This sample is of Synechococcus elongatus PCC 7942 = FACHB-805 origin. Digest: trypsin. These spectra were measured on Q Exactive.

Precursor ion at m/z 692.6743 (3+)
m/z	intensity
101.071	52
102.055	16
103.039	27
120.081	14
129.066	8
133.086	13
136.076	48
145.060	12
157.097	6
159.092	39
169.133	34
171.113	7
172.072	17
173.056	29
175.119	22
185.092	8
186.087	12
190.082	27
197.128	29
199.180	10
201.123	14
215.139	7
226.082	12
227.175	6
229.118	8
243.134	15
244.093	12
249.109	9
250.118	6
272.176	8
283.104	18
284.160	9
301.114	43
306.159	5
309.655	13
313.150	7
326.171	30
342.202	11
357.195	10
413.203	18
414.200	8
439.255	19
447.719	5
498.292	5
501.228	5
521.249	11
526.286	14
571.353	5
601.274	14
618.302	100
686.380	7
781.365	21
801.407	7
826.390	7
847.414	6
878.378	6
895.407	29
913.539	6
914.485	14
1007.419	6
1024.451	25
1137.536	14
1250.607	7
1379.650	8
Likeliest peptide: DGQISPVELLENYPTNMR (high, 99%)
Calculated monoisotopic mass: 2074.9994 Da | Mass error: +0.8 ppm | Matched intensity: 75% | Bond coverage: 14 of 17 | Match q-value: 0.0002 | From protein: DUF1400 domain-containing protein (Synpcc7942_2609, Q31JY0) | Organism: Synechococcus elongatus | Order not shown by the fragments: D1-G2, P6-V7, T15-N16
Labelled peaks: imm. Q (101.071), imm. E (102.055), imm. Y (136.076), a2 (145.060), internal SP-CO (157.097), internal PV-CO (169.133), b2 (173.056), y1 (175.119), internal SP (185.092), internal GQ (186.087), internal PV (197.128), internal LL-CO (199.180), internal IS (201.123), internal EL-CO (215.139), internal EN-H2O (226.082), internal LL (227.175), internal VE (229.118), internal EL (243.134), internal EN (244.093), b3-H2O (283.104), internal SPV (284.160), b3 (301.114), y2 (306.159), y5^2 (309.655), internal PTN (313.150), internal PVE (326.171), internal VEL (342.202), internal SPVE (413.203), b4 (414.200), internal PVEL (439.255), b5 (501.228), y4 (521.249), y5-NH3 (601.274), y5 (618.302), y6 (781.365), b8 (826.390), y7-NH3 (878.378), y7 (895.407), y8-NH3 (1007.419), y8 (1024.451), y9 (1137.536), y11 (1379.650)